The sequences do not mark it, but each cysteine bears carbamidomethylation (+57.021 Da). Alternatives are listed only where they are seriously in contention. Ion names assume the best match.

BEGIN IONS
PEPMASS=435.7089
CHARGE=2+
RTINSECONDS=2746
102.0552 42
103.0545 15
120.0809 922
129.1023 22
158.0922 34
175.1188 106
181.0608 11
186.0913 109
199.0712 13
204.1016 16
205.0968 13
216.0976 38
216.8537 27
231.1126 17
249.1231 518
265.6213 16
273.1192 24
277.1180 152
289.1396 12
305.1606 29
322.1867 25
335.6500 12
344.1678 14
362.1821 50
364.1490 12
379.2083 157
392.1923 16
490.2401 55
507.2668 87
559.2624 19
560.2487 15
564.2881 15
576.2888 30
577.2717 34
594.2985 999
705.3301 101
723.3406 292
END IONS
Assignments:
m/z 175.12: y1+ +R
m/z 322.19: y2+ +F
m/z 379.21: y3+ +G
m/z 507.27: y4+ +Q
m/z 594.30: y5+ +S
m/z 723.34: y6+ +E
m/z 277.12: b2+ +FE
m/z 364.15: b3+ +S
m/z 158.09: y1-NH3+
m/z 305.16: y2-NH3+
m/z 362.18: y3-NH3+
m/z 490.24: y4-NH3+
m/z 576.29: y5-H2O+
m/z 577.27: y5-NH3+
m/z 289.14: y5-NH3++
m/z 705.33: y6-H2O+
m/z 249.12: a2+
m/z 205.10: int. GF
m/z 216.10: int. SQ
m/z 273.12: int. SQG
m/z 102.06: imm E
m/z 120.08: imm F
Rank 1: FESQGFR (prob. 99%)
Modifications: none
Formula: C39H55N11O12
Theoretical neutral mass: 869.4032 Da
Mass error: +0.1 ppm
Explained intensity: 92%
Protein match: Transketolase (tkt, B9L6S7)
Location: 199-205
Precursor neutral mass: 869.403 Da
Stretches of unproven order: none

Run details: Source organism: Nautilia sp. PV-1. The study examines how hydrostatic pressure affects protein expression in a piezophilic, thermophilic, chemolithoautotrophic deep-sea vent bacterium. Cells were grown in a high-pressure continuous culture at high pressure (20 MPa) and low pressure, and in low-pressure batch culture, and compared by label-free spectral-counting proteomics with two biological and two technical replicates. Sample conditions: strain: PV-1; material: cells; genome: NZ_CP026530. Cleavage enzyme: trypsin. Instrument | Q Exactive HF.